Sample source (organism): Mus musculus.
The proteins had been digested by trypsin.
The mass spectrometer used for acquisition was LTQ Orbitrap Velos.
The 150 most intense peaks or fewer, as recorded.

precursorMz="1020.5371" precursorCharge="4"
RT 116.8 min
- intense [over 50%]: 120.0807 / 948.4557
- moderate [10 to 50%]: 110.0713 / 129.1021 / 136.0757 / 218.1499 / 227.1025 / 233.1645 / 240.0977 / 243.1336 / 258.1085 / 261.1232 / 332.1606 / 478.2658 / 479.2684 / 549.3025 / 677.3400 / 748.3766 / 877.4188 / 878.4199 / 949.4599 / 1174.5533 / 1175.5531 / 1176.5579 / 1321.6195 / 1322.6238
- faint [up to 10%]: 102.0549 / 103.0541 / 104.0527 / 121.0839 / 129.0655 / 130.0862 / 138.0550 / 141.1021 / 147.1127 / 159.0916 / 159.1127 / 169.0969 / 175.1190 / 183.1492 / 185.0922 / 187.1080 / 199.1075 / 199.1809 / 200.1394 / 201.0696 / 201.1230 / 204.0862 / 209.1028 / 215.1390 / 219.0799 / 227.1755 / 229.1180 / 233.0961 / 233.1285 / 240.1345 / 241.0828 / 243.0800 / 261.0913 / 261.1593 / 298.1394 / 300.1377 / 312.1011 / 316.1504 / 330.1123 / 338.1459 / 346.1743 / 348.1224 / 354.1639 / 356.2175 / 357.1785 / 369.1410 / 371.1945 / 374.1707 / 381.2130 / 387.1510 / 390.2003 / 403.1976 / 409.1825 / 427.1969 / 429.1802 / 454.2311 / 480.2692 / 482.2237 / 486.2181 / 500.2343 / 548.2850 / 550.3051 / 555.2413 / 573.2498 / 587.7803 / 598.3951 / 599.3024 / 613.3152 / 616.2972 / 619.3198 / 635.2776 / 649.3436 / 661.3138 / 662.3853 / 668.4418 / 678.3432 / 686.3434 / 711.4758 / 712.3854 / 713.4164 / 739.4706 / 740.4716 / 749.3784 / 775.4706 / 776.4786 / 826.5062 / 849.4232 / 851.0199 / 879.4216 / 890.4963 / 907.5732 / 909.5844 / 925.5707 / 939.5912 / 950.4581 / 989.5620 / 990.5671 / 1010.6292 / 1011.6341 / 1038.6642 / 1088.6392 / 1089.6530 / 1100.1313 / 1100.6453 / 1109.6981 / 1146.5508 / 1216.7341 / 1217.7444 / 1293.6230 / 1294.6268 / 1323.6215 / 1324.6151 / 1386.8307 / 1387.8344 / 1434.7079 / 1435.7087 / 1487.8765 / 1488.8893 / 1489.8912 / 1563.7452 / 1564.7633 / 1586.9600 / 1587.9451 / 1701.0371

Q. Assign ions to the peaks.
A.
  102.0549 imm(E)
  104.0527 imm(M)
  110.0713 imm(H)
  120.0807 imm(F)
  121.0839 imm(F) M+1
  129.1021 y1-H2O+
  130.0862 y1-NH3+
  136.0757 imm(Y)
  141.1021 int. AP-CO
  147.1127 y1+
  159.1127 int. SV-CO
  169.0969 int. AP
  187.1080 int. SV
  199.1075 int. PE-CO
  199.1809 int. IL-CO
  200.1394 y2-H2O+
  201.0696 int. MS-H2O
  201.1230 y2-NH3+
  209.1028 int. HA
  215.1390 int. IE-CO
  218.1499 y2+
  219.0799 int. MS
  227.1025 int. PE
  227.1755 int. IL
  229.1180 int. VE
  233.0961 int. EM-CO
  233.1285 int. PY-CO
  233.1645 int. FI-CO
  240.0977 int. EQ-H2O
  243.0800 int. EM-H2O
  243.1336 int. IE
  258.1085 int. EQ
  261.0913 int. EM
  261.1232 int. PY
  261.1593 int. FI
  298.1394 int. EAP
  316.1504 int. SVE
  330.1123 int. EMS-H2O
  332.1606 int. APY
  338.1459 int. HAE
  348.1224 int. EMS
  356.2175 int. EIL
  357.1785 int. VEQ
  369.1410 int. EQE-H2O
  371.1945 int. QEI
  374.1707 int. PEF
  381.2130 y3+
  387.1510 int. EQE
  390.2003 int. EFI
  403.1976 int. APYA
  409.1825 b4-H2O+
  427.1969 b4+
  478.2658 y4+
  479.2684 y4+ M+1
  480.2692 y4+ M+2
  486.2181 int. VEQE
  500.2343 int. EQEI
  548.2850 int. PIHAE
  549.3025 y5+
  550.3051 y5+ M+1
  587.7803 b11++
  616.2972 int. PEFIE
  619.3198 int. PIHAEA
  649.3436 a6+
  661.3138 b12++
  662.3853 y6+
  677.3400 b6+
  678.3432 b6+ M+1
  748.3766 b7+
  749.3784 b7+ M+1
  775.4706 y7+
  776.4786 y7+ M+1
  849.4232 a8+
  877.4188 b8+
  878.4199 b8+ M+1
  879.4216 b8+ M+2
  890.4963 y8+
  948.4557 b9+
  949.4599 b9+ M+1
  950.4581 b9+ M+2
  989.5620 y9+
  990.5671 y9+ M+1
  1088.6392 y10+
  1100.1313 y20++
  1146.5508 a11+
  1174.5533 b11+
  1175.5531 b11+ M+1
  1176.5579 b11+ M+2
  1216.7341 y11+
  1217.7444 y11+ M+1
  1293.6230 a12+
  1294.6268 a12+ M+1
  1321.6195 b12+
  1322.6238 b12+ M+1
  1323.6215 b12+ M+2
  1324.6151 b12+ M+3
  1386.8307 y13+
  1387.8344 y13+ M+1
  1434.7079 b13+
  1435.7087 b13+ M+1
  1487.8765 y14+
  1488.8893 y14+ M+1
  1489.8912 y14+ M+2
  1563.7452 b14+
  1586.9600 y15+

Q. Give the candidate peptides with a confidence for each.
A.
  (-17.03)-QFAPIHAEAPEFIEMSVEQEILVTGIKVVDLLAPYAK - 99%

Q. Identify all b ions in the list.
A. b4, b6, b7, b8, b9, b11, b12, b13 and b14.

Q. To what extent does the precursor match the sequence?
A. Compared with the calculated m/z (1020.5417), the error amounts to -4.5 ppm.

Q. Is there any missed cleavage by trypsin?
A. Missed sites: 1, after K27.